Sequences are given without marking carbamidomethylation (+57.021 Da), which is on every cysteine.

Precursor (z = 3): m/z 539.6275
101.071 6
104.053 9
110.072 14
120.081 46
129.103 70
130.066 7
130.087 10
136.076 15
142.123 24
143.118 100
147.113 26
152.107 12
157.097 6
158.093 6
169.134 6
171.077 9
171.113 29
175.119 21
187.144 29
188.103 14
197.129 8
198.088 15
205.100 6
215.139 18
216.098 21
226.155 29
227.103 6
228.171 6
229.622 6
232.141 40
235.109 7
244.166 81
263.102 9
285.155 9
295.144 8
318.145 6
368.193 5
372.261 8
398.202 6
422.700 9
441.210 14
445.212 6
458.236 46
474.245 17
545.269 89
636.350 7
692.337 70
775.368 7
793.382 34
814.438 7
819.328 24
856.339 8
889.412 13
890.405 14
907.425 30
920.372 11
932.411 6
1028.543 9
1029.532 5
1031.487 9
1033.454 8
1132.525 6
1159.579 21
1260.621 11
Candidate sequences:
#1 LTMVDRSDDIVKPK (prob. 0.90)
Precursor error: +0.2 ppm
Bonds covered: 6 of 13
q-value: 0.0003
From protein: Multiprotein-bridging factor 1 (mbf-1, Q871W6)
Location: 65-78
Interpreted peaks: 244.166 [y2] | 129.103 [y1-18] | 226.155 [y2-18] | 187.144 [a2] | 147.113 [y1] | 215.139 [b2] | 130.087 [y1-17] | 104.053 [imm M] | 372.261 [y3] | 1033.454 [b9] | 197.129 [b2-18] | 636.350 [y11^2+]

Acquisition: Sample source (organism): Neurospora crassa. Sample details: strain: FGSC 2489; genotype: wild type; medium: Vogel's salts, pre-grown on 2% sucrose; treatment: D-galacturonic acid + L-rhamnose; dose: 1 mM each; time: 2 minute. Protease: trypsin. Mass spectrometer used: Q Exactive.